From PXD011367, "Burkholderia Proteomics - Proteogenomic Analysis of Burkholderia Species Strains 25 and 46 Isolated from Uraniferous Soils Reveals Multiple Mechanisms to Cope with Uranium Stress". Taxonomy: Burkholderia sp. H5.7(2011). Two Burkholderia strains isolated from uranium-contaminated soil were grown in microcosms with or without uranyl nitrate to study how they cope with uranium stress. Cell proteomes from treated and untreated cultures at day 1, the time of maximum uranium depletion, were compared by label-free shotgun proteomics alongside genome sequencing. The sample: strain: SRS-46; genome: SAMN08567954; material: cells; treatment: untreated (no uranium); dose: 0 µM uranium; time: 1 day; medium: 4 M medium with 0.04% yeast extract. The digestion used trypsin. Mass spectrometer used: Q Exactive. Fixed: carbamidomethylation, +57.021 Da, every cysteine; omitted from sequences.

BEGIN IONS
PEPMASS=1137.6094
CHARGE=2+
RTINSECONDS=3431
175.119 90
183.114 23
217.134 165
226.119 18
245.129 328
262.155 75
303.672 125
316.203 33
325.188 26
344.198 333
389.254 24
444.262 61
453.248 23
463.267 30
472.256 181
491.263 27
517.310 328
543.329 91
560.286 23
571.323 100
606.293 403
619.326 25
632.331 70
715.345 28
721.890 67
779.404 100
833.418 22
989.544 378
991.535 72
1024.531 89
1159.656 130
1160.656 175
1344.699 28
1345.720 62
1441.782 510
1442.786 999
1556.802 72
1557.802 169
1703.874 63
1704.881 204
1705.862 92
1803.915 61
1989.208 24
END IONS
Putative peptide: AGVPFVFDPGQGLPLFDGATLR
Confidence: 98%
Mass error: +8.7 ppm
Explained intensity: 54%
Cleavages seen: 12 of 21
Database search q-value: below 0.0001
Precursor neutral mass: 2273.204 Da
Annotation:
- y1, 175.119
- b4, 325.188
- int VPF, 344.198
- y3, 389.254
- a5, 444.262
- int PGQGL, 453.248
- b5, 472.256
- int PFVF, 491.263
- y5, 517.310
- a6, 543.329
- b6, 571.323
- int PFVFD, 606.293
- y6, 632.331
- y7, 779.404
- b8, 833.418
- y9, 989.544
- y11, 1159.656
- y11 isotope, 1160.656
- y14, 1441.782
- y15, 1556.802
- y16, 1703.874